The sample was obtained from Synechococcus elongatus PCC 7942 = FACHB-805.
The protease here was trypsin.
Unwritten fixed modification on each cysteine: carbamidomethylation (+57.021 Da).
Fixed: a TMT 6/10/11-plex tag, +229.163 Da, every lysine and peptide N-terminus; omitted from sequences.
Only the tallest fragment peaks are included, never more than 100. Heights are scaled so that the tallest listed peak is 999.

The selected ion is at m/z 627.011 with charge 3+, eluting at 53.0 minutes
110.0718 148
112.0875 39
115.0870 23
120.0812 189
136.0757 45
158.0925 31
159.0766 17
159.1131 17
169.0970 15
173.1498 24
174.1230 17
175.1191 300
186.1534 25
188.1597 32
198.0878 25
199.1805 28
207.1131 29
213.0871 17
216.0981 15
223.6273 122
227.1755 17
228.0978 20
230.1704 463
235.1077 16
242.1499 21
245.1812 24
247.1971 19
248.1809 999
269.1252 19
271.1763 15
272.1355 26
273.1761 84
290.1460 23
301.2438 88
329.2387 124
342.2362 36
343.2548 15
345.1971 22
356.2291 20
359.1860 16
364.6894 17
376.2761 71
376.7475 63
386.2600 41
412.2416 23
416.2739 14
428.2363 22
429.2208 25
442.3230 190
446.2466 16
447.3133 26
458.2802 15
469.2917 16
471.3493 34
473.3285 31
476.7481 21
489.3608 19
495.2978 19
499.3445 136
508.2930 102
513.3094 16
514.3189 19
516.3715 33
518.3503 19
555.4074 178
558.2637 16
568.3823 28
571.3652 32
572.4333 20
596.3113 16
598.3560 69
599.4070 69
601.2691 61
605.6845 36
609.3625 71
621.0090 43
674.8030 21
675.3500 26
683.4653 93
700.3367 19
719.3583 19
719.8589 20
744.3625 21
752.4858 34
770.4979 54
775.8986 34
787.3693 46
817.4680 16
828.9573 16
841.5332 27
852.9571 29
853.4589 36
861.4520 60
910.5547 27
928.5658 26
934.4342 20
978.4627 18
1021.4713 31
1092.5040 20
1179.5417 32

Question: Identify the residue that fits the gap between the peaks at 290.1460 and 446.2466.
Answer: That is a gap of 156.1006, so it matches arginine (R) (residue mass 156.1011).

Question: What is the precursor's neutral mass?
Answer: It is 1878.011 Da, since (m/z − 1.00728) × 3 gives that value.

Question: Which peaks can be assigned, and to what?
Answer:
112.09,immonium R-NH3
120.08,immonium F
158.09,y1-NH3
175.12,y1
223.63,y3++
230.17,whole tag
272.14,y2-H2O
290.15,y2
301.24,a1
329.24,b1
359.19,y6++
428.24,y3-H2O
429.22,y3-NH3
442.32,b2
446.25,y3
555.41,b3
601.27,y5-NH3
621.01,parent-H2O+++
683.47,b4
700.34,y6-NH3
719.36,y13++
719.86,y13++ iso1
752.49,b5-H2O
770.50,b5
775.90,y14++
787.37,y7-NH3
841.53,b6
852.96,b14++
853.46,b14++ iso1
910.55,b7-H2O
928.57,b7
934.43,y8-NH3
1021.47,y9-NH3
1092.50,y10-NH3
1179.54,y11-NH3

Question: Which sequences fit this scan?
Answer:
1. VLLQSASFSVGDRDR, 0.99